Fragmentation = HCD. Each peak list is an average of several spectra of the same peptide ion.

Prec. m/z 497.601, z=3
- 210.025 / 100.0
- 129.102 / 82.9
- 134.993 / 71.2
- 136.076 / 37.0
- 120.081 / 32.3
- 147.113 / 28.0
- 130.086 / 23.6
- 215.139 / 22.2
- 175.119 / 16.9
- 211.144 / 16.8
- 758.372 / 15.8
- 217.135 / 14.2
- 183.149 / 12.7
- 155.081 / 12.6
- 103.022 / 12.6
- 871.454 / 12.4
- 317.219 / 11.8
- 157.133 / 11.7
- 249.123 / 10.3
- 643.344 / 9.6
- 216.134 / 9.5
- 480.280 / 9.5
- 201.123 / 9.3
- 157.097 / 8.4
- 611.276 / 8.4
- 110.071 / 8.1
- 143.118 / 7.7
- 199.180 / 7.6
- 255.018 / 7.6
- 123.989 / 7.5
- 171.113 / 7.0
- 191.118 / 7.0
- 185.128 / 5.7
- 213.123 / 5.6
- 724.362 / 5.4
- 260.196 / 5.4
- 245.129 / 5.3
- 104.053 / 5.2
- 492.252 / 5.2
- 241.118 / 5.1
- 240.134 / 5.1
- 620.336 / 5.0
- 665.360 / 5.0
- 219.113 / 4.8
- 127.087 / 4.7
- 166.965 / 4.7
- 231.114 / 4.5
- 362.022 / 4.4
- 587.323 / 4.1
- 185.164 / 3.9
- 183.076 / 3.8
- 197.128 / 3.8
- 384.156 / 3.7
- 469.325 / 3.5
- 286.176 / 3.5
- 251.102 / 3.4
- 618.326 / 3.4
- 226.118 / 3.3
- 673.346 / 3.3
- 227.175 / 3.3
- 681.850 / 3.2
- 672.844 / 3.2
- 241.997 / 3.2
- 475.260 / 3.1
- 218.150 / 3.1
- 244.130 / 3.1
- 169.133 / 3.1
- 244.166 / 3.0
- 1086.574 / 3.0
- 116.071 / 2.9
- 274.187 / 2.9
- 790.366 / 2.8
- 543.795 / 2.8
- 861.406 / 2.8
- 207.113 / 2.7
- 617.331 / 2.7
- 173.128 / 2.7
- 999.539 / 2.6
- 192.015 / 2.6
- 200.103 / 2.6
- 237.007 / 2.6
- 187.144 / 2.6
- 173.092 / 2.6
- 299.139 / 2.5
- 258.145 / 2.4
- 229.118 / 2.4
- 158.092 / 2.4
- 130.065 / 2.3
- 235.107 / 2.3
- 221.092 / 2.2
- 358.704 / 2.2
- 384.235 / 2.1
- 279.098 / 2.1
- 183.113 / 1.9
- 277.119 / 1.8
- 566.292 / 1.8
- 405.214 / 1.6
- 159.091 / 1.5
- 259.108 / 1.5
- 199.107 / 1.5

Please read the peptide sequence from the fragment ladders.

Neutral precursor mass: 1489.781 Da, from m/z 497.601 at charge 3+.

y ladder (C-terminus first), start = water + proton (19.018):
y1 147.113: +128.095 = K
y2 260.196: +113.083 = L/I
y3 317.219: +57.023 = G
y4 480.280: +163.061 = Y
y5 643.344: +163.064 = Y
y6 758.372: +115.028 = D
y7 871.454: +113.082 = L/I
y9 1086.574: +215.120 = a gap, perhaps K + S
Gap from the last y ion to MH+: 404.21 = a gap (residues unknown)

b series, read from the N-terminus, starting from a proton (1.007):
b2 258.145: +257.138 = a gap, perhaps E + K, or R + T
b3 405.214: +147.069 = F
b5 620.336: +215.122 = a gap, perhaps K + S

These singly charged ions give only part of the sequence: (257.138 Da)F(215.122 Da)LDYYGLK. L stands for leucine or isoleucine, which have the same mass.

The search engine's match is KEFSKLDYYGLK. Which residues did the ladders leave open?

257.138 Da is KE, whose residues add up to 257.138.
215.122 Da is SK, whose residues add up to 215.127.
Calculated mass 1489.782 Da; observed 1489.781 Da.

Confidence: 0.99
Fragment assignments: y1 +K (147.113) | y2 +L (260.196) | y3 +G (317.219) | y4 +Y (480.280) | y5 +Y (643.344) | y6 +D (758.372) | y7 +L (871.454) | y9 +SK (1086.574) | y9(2+) (543.795) | y10(2+) +F (617.331) | y11(2+) +E (681.850) | b2 +KE (258.145) | b3 +F (405.214) | b5 +SK (620.336) | b11(2+) (672.844) | y1-H2O (129.102) | y1-NH3 (130.086) | b2-H2O (240.134) | b2-NH3 (241.118) | b6-NH3(2+) (358.704) | int YYG (384.156) | int EFSK (492.252) | Imm-F (120.081) | Imm-Y (136.076) | b11(2+) M+1 (673.346)